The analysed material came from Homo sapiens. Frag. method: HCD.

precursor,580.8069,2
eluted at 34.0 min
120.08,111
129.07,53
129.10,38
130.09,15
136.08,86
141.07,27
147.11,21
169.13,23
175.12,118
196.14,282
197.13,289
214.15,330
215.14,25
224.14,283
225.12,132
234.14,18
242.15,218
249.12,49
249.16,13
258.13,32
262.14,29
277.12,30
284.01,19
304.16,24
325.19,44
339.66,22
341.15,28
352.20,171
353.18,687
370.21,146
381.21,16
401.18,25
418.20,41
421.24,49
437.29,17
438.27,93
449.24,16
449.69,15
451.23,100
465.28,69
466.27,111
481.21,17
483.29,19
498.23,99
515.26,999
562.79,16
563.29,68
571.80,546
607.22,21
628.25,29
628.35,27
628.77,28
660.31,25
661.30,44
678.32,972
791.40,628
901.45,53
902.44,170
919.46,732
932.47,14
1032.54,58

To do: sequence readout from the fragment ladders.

The precursor appears at m/z 580.8069 with charge 2+; its neutral mass is 1159.599 Da.

y ions: C-terminus first, starting mass water plus a proton (19.018):
y1 175.12: +156.10 = R
y2 304.16: +129.04 = E
y3 418.20: +114.04 = N
y4 515.26: +97.06 = P
y5 678.32: +163.06 = Y
y6 791.40: +113.08 = L/I
y7 919.46: +128.06 = Q
y8 1032.54: +113.08 = L/I
From the last y ion to the whole peptide (MH+): 128.07 = Q

b ladder (N-terminus first), start = proton (1.007):
b2 242.15: +241.14 = a gap that fits L/I + Q (order open)
b3 370.21: +128.06 = Q
b4 483.29: +113.08 = L/I

The peptide matched here is QLQIYPNER; its mass is calculated as 1159.599 Da. Telling L from I takes more than these masses.

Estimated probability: 0.99
Assigned peaks: y1 at 175.12, y2 at 304.16, y3 at 418.20, y4 at 515.26, y4++ at 258.13, y5 at 678.32, y5++ at 339.66, y6 at 791.40, y7 at 919.46, y8 at 1032.54, b2 at 242.15, b3 at 370.21, b4 at 483.29, y3-NH3 at 401.18, y4-NH3 at 498.23, y4-H2O++ at 249.12, y5-H2O at 660.31, y5-NH3 at 661.30, y7-H2O at 901.45, y7-NH3 at 902.44, y7-H2O++ at 451.23, b2-H2O at 224.14, b2-NH3 at 225.12, b3-H2O at 352.20, b3-NH3 at 353.18, b4-H2O at 465.28, b4-NH3 at 466.27, b5-H2O at 628.35, a2 at 214.15, prec-H2O++ at 571.80, internal-PNE at 341.15, Imm-Y at 136.08